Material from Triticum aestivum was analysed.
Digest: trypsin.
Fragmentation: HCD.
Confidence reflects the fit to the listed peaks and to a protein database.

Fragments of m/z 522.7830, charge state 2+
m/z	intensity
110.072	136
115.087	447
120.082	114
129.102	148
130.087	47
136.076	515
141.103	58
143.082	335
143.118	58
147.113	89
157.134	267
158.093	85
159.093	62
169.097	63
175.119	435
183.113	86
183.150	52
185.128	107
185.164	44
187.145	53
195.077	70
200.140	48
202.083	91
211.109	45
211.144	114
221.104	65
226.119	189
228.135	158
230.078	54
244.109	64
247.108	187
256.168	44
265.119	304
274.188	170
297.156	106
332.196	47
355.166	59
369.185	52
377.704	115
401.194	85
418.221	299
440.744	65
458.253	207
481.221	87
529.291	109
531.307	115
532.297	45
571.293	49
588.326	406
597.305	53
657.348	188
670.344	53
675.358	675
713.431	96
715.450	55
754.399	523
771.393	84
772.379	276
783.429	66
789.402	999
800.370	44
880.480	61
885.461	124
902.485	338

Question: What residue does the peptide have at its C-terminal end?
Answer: It is arginine (R).

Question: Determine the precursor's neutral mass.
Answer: Evaluating 2 × (m/z − 1.00728) gives 1043.551 Da.

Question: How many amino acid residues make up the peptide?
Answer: Number of residues: 10.

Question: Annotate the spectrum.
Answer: 175.119 y(1) +R; 418.221 y(3) +GW; 531.307 y(4) +I; 588.326 y(5) +G; 675.358 y(6) +S; 789.402 y(7) +N; 902.485 y(8) +L; 143.082 b(2) +AA; 256.168 b(3) +L; 158.093 y(1)-NH3; 401.194 y(3)-NH3; 657.348 y(6)-H2O; 771.393 y(7)-H2O; 772.379 y(7)-NH3; 885.461 y(8)-NH3; 115.087 a(2); 157.134 int(AL-CO); 185.128 int(AL); 200.140 int(LN-CO); 202.083 int(NS); 228.135 int(LN); 244.109 int(GW); 159.093 immonium W

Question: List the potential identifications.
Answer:
  AALNSGIGWR: 0.99

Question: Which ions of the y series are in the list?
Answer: y1, y3, y4, y5, y6, y7 and y8.

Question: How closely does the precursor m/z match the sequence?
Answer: The calculated value is m/z 522.7829, and the resulting error is +0.2 ppm.